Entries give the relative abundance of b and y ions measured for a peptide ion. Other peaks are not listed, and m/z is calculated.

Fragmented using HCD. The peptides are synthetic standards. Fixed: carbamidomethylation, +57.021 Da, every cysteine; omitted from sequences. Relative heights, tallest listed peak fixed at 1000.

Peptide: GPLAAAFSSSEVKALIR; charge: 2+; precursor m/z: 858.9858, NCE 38
<peaks>
m/z 155.081 intensidad 783 (b2)
m/z 175.119 intensidad 331 (y1)
m/z 268.166 intensidad 561 (b3)
m/z 288.203 intensidad 93 (y2)
m/z 339.203 intensidad 391 (b4)
m/z 401.287 intensidad 120 (y3)
m/z 410.240 intensidad 296 (b5)
m/z 472.324 intensidad 188 (y4)
m/z 481.277 intensidad 141 (b6)
m/z 545.317 intensidad 48 (y10^2)
m/z 600.419 intensidad 134 (y5)
m/z 618.851 intensidad 29 (y11^2)
m/z 654.370 intensidad 23 (y12^2)
m/z 689.888 intensidad 26 (y13^2)
m/z 699.488 intensidad 280 (y6)
m/z 828.530 intensidad 100 (y7)
m/z 915.562 intensidad 247 (y8)
m/z 1002.594 intensidad 449 (y9)
m/z 1089.626 intensidad 1000 (y10)
m/z 1236.695 intensidad 875 (y11)
m/z 1307.732 intensidad 841 (y12)
m/z 1378.769 intensidad 564 (y13)
m/z 1449.806 intensidad 231 (y14)
m/z 1562.890 intensidad 82 (y15)
</peaks>

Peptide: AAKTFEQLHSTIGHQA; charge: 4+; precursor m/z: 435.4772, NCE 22
<peaks>
m/z 143.081 intensidad 113 (b2)
m/z 218.114 intensidad 72 (y2)
m/z 260.150 intensidad 9 (b5^2)
m/z 263.143 intensidad 16 (y5^2)
m/z 271.176 intensidad 11 (b3)
m/z 313.666 intensidad 4 (y6^2)
m/z 324.671 intensidad 83 (b6^2)
m/z 342.850 intensidad 18 (b9^3)
m/z 355.172 intensidad 17 (y3)
m/z 357.182 intensidad 12 (y7^2)
m/z 364.525 intensidad 11 (y10^3)
m/z 371.861 intensidad 20 (b10^3)
m/z 372.224 intensidad 16 (b4)
m/z 388.701 intensidad 20 (b7^2)
m/z 407.539 intensidad 12 (y11^3)
m/z 412.194 intensidad 207 (y4)
m/z 425.712 intensidad 74 (y8^2)
m/z 443.238 intensidad 10 (b12^3)
m/z 456.562 intensidad 11 (y12^3)
m/z 482.254 intensidad 167 (y9^2)
m/z 490.244 intensidad 13 (y13^3)
m/z 507.932 intensidad 41 (b14^3)
m/z 513.772 intensidad 31 (b9^2)
m/z 519.293 intensidad 73 (b5)
m/z 525.278 intensidad 78 (y5)
m/z 532.943 intensidad 624 (y14^3)
m/z 546.283 intensidad 251 (y10^2)
m/z 550.618 intensidad 299 (b15^3)
m/z 556.622 intensidad 1000 (y15^3)
m/z 557.288 intensidad 355 (b10^2)
m/z 607.812 intensidad 117 (b11^2)
m/z 610.805 intensidad 112 (y11^2)
m/z 626.326 intensidad 33 (y6)
m/z 648.335 intensidad 40 (b6)
m/z 684.339 intensidad 49 (y12^2)
m/z 692.865 intensidad 23 (b13^2)
m/z 713.358 intensidad 67 (y7)
m/z 734.863 intensidad 163 (y13^2)
m/z 761.394 intensidad 5 (b14^2)
m/z 776.394 intensidad 5 (b7)
m/z 850.417 intensidad 19 (y8)
m/z 889.478 intensidad 8 (b8)
m/z 963.501 intensidad 4 (y9)
</peaks>

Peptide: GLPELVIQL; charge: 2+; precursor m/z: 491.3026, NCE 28
<peaks>
m/z 132.102 intensidad 1000 (y1)
m/z 171.113 intensidad 283 (b2)
m/z 260.160 intensidad 456 (y2)
m/z 373.245 intensidad 295 (y3)
m/z 510.292 intensidad 288 (b5)
m/z 609.361 intensidad 651 (b6)
m/z 811.492 intensidad 269 (y7)
</peaks>

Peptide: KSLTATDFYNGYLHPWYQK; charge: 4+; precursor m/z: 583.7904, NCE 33
<peaks>
m/z 147.113 intensidad 150 (y1)
m/z 275.171 intensidad 93 (y2)
m/z 329.218 intensidad 35 (b3)
m/z 361.187 intensidad 88 (y5^2)
m/z 429.716 intensidad 66 (y6^2)
m/z 430.266 intensidad 62 (b4)
m/z 438.235 intensidad 196 (y3)
m/z 486.259 intensidad 87 (y7^2)
m/z 501.303 intensidad 183 (b5)
m/z 567.790 intensidad 32 (y8^2)
m/z 596.301 intensidad 280 (y9^2)
m/z 602.351 intensidad 80 (b6)
m/z 624.314 intensidad 137 (y4)
m/z 653.322 intensidad 429 (y10^2)
m/z 717.378 intensidad 671 (b7)
m/z 721.367 intensidad 1000 (y5)
m/z 734.854 intensidad 163 (y11^2)
m/z 735.353 intensidad 212 (y18^3)
m/z 808.388 intensidad 34 (y12^2)
m/z 858.426 intensidad 191 (y6)
m/z 864.446 intensidad 385 (b8)
m/z 971.510 intensidad 153 (y7)
m/z 1027.510 intensidad 36 (b9)
m/z 1134.573 intensidad 24 (y8)
m/z 1305.637 intensidad 61 (y10)
</peaks>

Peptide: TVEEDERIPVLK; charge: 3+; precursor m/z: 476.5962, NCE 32
<peaks>
m/z 147.113 intensidad 402 (y1)
m/z 201.123 intensidad 354 (b2)
m/z 228.663 intensidad 5 (y4^2)
m/z 260.197 intensidad 323 (y2)
m/z 330.166 intensidad 13 (b3)
m/z 359.265 intensidad 15 (y3)
m/z 363.255 intensidad 22 (y6^2)
m/z 427.777 intensidad 285 (y7^2)
m/z 430.193 intensidad 8 (b7^2)
m/z 456.318 intensidad 122 (y4)
m/z 485.290 intensidad 64 (y8^2)
m/z 535.262 intensidad 5 (b9^2)
m/z 549.811 intensidad 129 (y9^2)
m/z 569.402 intensidad 15 (y5)
m/z 614.333 intensidad 1000 (y10^2)
m/z 663.867 intensidad 179 (y11^2)
m/z 725.503 intensidad 21 (y6)
m/z 854.546 intensidad 29 (y7)
m/z 859.379 intensidad 6 (b7)
m/z 972.463 intensidad 7 (b8)
m/z 1098.615 intensidad 29 (y9)
m/z 1168.584 intensidad 4 (b10)
m/z 1227.658 intensidad 5 (y10)
</peaks>

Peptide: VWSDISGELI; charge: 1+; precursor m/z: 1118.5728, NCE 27
<peaks>
m/z 286.155 intensidad 457 (b2)
m/z 373.187 intensidad 161 (b3)
m/z 488.214 intensidad 584 (b4)
m/z 601.298 intensidad 433 (b5)
m/z 688.330 intensidad 316 (b6)
m/z 874.394 intensidad 1000 (b8)
m/z 987.478 intensidad 449 (b9)
</peaks>

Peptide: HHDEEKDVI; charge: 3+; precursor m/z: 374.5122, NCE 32
<peaks>
m/z 132.102 intensidad 711 (y1)
m/z 138.066 intensidad 203 (b2^2)
m/z 195.580 intensidad 150 (b3^2)
m/z 275.125 intensidad 1000 (b2)
m/z 390.152 intensidad 248 (b3)
m/z 446.183 intensidad 743 (b7^2)
m/z 519.195 intensidad 152 (b4)
m/z 648.237 intensidad 422 (b5)
m/z 776.332 intensidad 161 (b6)
</peaks>

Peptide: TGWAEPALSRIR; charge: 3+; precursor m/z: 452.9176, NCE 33
<peaks>
m/z 159.076 intensidad 141 (b2)
m/z 175.119 intensidad 154 (y1)
m/z 288.203 intensidad 13 (y2)
m/z 345.156 intensidad 49 (b3)
m/z 406.759 intensidad 622 (y7^2)
m/z 416.193 intensidad 28 (b4)
m/z 471.280 intensidad 202 (y8^2)
m/z 506.799 intensidad 1000 (y9^2)
m/z 531.336 intensidad 12 (y4)
m/z 599.838 intensidad 403 (y10^2)
m/z 628.349 intensidad 326 (y11^2)
m/z 812.510 intensidad 46 (y7)
</peaks>

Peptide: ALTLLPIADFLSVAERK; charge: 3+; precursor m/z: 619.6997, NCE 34
<peaks>
m/z 147.113 intensidad 11 (y1)
m/z 185.128 intensidad 238 (b2)
m/z 286.176 intensidad 198 (b3)
m/z 301.685 intensidad 7 (y5^2)
m/z 303.214 intensidad 58 (y2)
m/z 345.201 intensidad 20 (y6^2)
m/z 399.260 intensidad 102 (b4)
m/z 401.743 intensidad 12 (y7^2)
m/z 432.257 intensidad 33 (y3)
m/z 475.277 intensidad 22 (y8^2)
m/z 503.294 intensidad 142 (y4)
m/z 512.344 intensidad 16 (b5)
m/z 532.790 intensidad 15 (y9^2)
m/z 568.309 intensidad 112 (y10^2)
m/z 602.362 intensidad 97 (y5)
m/z 624.851 intensidad 68 (y11^2)
m/z 673.377 intensidad 1000 (y12^2)
m/z 689.394 intensidad 378 (y6)
m/z 729.919 intensidad 234 (y13^2)
m/z 786.461 intensidad 16 (y14^2)
m/z 802.478 intensidad 168 (y7)
m/z 836.985 intensidad 38 (y15^2)
m/z 949.547 intensidad 162 (y8)
m/z 1064.573 intensidad 175 (y9)
m/z 1135.611 intensidad 371 (y10)
m/z 1248.695 intensidad 71 (y11)
m/z 1345.747 intensidad 175 (y12)
m/z 1458.832 intensidad 10 (y13)
</peaks>

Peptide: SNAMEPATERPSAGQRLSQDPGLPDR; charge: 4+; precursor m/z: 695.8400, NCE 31
<peaks>
m/z 175.119 intensidad 79 (y1)
m/z 202.082 intensidad 307 (b2)
m/z 273.119 intensidad 263 (b3)
m/z 404.160 intensidad 21 (b4)
m/z 533.202 intensidad 27 (b5)
m/z 617.326 intensidad 25 (y17^3)
m/z 654.357 intensidad 398 (y6)
m/z 694.023 intensidad 32 (y19^3)
m/z 717.702 intensidad 51 (y20^3)
m/z 750.052 intensidad 1000 (y21^3)
m/z 793.067 intensidad 338 (y22^3)
m/z 798.908 intensidad 100 (y15^2)
m/z 836.747 intensidad 320 (y23^3)
m/z 847.434 intensidad 25 (y16^2)
m/z 860.426 intensidad 283 (y24^3)
</peaks>

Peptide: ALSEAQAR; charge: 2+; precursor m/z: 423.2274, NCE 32
<peaks>
m/z 175.119 intensidad 159 (y1)
m/z 185.128 intensidad 145 (b2)
m/z 246.156 intensidad 33 (y2)
m/z 374.215 intensidad 84 (y3)
m/z 445.252 intensidad 297 (y4)
m/z 574.294 intensidad 143 (y5)
m/z 661.326 intensidad 1000 (y6)
m/z 671.336 intensidad 61 (b7)
m/z 774.410 intensidad 15 (y7)
</peaks>

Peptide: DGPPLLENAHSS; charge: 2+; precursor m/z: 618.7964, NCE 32
<peaks>
m/z 173.056 intensidad 28 (b2)
m/z 193.082 intensidad 38 (y2)
m/z 270.108 intensidad 161 (b3)
m/z 330.141 intensidad 136 (y3)
m/z 367.161 intensidad 76 (b4)
m/z 401.178 intensidad 37 (y4)
m/z 480.245 intensidad 255 (b5)
m/z 484.246 intensidad 129 (y9^2)
m/z 515.221 intensidad 109 (y5)
m/z 532.772 intensidad 1000 (y10^2)
m/z 561.283 intensidad 11 (y11^2)
m/z 566.275 intensidad 14 (b11^2)
m/z 593.329 intensidad 46 (b6)
m/z 644.263 intensidad 241 (y6)
m/z 757.348 intensidad 317 (y7)
m/z 870.432 intensidad 144 (y8)
m/z 967.484 intensidad 748 (y9)
m/z 1044.511 intensidad 7 (b10)
m/z 1064.537 intensidad 32 (y10)
m/z 1131.543 intensidad 17 (b11)
</peaks>